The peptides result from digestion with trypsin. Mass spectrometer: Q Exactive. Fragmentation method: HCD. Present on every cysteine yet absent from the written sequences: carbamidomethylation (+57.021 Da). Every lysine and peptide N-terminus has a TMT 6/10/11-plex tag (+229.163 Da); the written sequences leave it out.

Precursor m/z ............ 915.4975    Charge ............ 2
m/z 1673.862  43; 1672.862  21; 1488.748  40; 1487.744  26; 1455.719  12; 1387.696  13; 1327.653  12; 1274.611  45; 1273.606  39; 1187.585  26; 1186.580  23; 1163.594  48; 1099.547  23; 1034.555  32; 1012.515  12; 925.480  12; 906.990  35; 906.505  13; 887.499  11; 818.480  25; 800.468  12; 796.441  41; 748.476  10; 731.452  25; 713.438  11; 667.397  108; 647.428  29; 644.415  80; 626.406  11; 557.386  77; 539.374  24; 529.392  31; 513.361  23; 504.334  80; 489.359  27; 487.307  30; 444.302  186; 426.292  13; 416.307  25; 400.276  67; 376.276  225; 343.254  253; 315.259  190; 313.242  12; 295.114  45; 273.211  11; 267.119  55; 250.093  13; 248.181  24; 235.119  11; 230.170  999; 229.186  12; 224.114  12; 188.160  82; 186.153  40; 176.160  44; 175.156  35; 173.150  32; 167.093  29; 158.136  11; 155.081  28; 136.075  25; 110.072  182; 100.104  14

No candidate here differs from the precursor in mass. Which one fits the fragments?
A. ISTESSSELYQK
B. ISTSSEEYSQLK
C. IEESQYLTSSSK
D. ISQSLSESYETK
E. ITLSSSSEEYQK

Result: E, ITLSSSSEEYQK. Matched b and y ions stand at 6 for A, 4 for B, 3 for C, 3 for D and 18 for E.

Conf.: almost certain, 99%
Marked peaks: {"136.075": "imm(Y)", "230.170": "whole tag", "315.259": "a1", "343.254": "b1", "376.276": "y1", "416.307": "a2", "426.292": "b2-H2O", "444.302": "b2", "487.307": "y2-NH3", "504.334": "y2", "529.392": "a3", "539.374": "b3-H2O", "557.386": "b3", "626.406": "b4-H2O", "644.415": "b4", "667.397": "y3", "713.438": "b5-H2O", "731.452": "b5", "796.441": "y4", "800.468": "b6-H2O", "818.480": "b6", "887.499": "b7-H2O", "906.990": "precursor-NH3^2", "925.480": "y5", "1012.515": "y6", "1034.555": "b8", "1099.547": "y7", "1163.594": "b9", "1186.580": "y8", "1187.585": "y8+i", "1273.606": "y9", "1274.611": "y9+i", "1487.744": "y11", "1488.748": "y11+i"}